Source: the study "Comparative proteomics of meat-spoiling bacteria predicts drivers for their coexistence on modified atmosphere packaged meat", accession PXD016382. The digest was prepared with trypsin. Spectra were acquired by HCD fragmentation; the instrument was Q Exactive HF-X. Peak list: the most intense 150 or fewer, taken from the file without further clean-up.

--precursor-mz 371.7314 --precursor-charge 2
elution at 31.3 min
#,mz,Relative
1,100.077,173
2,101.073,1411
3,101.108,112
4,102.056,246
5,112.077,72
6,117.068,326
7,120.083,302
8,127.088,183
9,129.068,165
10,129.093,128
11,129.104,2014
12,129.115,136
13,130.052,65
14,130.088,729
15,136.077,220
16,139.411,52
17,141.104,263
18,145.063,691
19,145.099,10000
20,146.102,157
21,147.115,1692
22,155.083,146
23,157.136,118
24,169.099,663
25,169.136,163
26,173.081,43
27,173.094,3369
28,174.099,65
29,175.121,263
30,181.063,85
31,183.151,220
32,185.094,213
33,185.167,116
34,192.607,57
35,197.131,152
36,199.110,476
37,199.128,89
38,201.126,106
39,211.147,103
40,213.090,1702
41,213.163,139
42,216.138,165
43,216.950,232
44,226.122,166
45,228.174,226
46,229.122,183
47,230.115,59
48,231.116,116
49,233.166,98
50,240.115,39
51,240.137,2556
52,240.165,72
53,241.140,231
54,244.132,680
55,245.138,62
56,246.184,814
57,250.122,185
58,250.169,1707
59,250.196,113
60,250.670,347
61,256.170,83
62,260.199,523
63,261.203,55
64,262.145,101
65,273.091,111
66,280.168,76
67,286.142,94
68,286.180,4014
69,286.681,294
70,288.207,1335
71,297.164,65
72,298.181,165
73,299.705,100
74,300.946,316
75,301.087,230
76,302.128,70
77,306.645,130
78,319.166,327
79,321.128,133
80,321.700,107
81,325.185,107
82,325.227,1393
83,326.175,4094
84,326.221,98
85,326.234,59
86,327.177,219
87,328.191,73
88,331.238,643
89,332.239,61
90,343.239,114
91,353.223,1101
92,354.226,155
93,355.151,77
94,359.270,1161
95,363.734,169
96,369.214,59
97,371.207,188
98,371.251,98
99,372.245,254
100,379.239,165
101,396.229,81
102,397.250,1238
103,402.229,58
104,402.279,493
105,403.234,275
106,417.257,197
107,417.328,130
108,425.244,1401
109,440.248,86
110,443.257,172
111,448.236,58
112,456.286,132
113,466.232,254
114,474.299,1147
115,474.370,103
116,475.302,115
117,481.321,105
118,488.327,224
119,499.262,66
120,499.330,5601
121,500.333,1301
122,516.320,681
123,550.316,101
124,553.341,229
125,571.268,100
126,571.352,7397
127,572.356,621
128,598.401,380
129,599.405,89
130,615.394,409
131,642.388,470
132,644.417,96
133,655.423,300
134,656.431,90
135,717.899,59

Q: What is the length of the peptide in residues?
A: It has 8 residues.

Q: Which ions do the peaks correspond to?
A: [(499.330, "y5"), (129.104, "y1-H2O"), (250.169, "y5++"), (147.115, "y1"), (500.333, "y5 M+1"), (130.088, "y1-NH3"), (145.063, "b2"), (244.132, "b3"), (331.238, "y3"), (260.199, "y2"), (402.279, "y4"), (598.401, "y6"), (250.670, "y5++ M+1"), (117.068, "a2"), (655.423, "y7"), (226.122, "b3-H2O"), (216.138, "a3"), (101.108, "immonium K"), (299.705, "y6++"), (656.431, "y7 M+1"), (599.405, "y6 M+1"), (245.138, "b3 M+1"), (332.239, "y3 M+1"), (261.203, "y2 M+1")]

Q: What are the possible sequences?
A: SGVPAAIK
P(correct): 99%
Another precursor seems to contribute: TAPDLVK (2+, m/z 372.22): b2 173.094, y2 246.184, y3 359.270, y4 474.299, y5 571.352, y6 642.388